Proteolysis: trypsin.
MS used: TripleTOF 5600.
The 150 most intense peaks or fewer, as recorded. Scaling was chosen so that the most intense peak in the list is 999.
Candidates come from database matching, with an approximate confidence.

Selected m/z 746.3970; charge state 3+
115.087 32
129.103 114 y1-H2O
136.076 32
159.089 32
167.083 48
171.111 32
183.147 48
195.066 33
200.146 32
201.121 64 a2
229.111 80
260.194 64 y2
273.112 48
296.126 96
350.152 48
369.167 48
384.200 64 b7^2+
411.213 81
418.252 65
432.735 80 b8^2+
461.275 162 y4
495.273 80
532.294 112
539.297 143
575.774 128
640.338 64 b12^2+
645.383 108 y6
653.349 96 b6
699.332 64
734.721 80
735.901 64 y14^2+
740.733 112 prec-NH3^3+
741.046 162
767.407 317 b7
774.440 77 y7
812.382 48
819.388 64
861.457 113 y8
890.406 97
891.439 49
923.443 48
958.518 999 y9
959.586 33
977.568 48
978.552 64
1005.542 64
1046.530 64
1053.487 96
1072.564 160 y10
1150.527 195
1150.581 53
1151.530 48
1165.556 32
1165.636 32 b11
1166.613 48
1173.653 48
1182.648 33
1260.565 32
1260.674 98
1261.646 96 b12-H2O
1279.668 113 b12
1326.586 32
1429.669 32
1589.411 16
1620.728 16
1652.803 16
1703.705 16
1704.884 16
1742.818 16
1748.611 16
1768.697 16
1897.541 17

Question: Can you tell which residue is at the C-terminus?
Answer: That is lysine (K).

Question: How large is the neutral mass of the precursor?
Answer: M = (m/z − 1.00728) × 3 = 2236.169 Da.

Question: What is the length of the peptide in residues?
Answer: 21 residues in total.

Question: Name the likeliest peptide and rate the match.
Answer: DIKPQANPLSTNPSEIASNIK, 99%

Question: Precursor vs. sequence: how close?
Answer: m/z calculated: 746.3973. Resulting error: -0.3 ppm.

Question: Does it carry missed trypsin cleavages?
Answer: No, none.